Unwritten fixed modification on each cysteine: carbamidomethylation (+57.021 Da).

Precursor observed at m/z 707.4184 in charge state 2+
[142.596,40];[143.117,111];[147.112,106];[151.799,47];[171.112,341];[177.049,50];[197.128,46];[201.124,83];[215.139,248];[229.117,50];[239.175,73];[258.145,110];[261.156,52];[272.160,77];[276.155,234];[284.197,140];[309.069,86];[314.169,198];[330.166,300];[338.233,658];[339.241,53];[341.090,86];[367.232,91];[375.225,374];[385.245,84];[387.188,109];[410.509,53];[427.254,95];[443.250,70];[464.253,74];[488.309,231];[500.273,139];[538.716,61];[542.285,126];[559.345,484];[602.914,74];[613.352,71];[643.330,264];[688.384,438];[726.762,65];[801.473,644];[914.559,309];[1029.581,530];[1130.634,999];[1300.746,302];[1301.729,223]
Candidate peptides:
1. IGITDILEAIVEK (90%)
Elemental formula: C64H112N14O21 | Precursor error: +6.8 ppm | Backbone bonds with an ion: 12 of 12 | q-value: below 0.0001 | From protein: Elongation factor 4 (lepA, P60930) | Protein positions: 169-181 | Taxon: Bdellovibrio bacteriovorus | Measured neutral mass: 1412.822 Da
Annotated peaks:
1130.634	y10
801.473	y7
1029.581	y9
559.345	y5
688.384	y6
375.225	y3
171.112	b2
914.559	y8
1300.746	y12
330.166	internal ITD
215.139	internal IT
276.155	y2
488.309	y4
314.169	internal LEA
284.197	b3
500.273	b5
143.117	a2
258.145	y2-H2O
387.188	internal GITD
147.112	y1
427.254	internal ILEA
367.232	b4-H2O
385.245	b4
201.124	internal DI-CO
272.160	internal GIT
613.352	b6
443.250	internal ITDI
229.117	internal DI
197.128	internal IT-H2O

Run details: Proteolytic enzyme: trypsin. The peptide ions were fragmented by HCD.